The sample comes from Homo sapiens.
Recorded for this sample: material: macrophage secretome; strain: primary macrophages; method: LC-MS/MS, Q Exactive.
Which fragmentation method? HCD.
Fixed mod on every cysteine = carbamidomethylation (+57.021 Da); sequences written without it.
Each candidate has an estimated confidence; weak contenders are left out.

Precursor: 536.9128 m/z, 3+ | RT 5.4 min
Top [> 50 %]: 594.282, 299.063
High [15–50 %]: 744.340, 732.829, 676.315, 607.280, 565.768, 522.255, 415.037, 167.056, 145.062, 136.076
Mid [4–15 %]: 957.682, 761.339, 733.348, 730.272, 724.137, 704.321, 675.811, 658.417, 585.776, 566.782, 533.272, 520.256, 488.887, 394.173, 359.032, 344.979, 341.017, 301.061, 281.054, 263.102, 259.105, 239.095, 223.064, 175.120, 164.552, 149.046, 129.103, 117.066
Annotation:
y1+ +R: 175.120
y6+: 520.256
y7+ +S: 607.280
y8+ +H: 744.340
y12++: 522.255
y13++ +S: 565.768
y14++ +G: 594.282
y15++ +Y: 675.811
y16++ +G: 704.321
y17++ +G: 732.829
y18++ +G: 761.339
b2+ +SG: 145.062
b4+ +GG: 259.105
y14-NH3++: 585.776
a2+: 117.066
imm(Y): 136.076
y15++ isotope: 676.315
Possible sequences:
- SGGGYGSGGGKHSSGGGSR (0.99)
PTMs: none
Elemental formula: C62H97N25O26
Monoisotopic mass: 1607.7037 Da
Precursor error: +8.0 ppm
Matched intensity: 51%
Observed mass: 1607.717 Da
Residues whose order the peaks leave open: G8-K11, S14-S18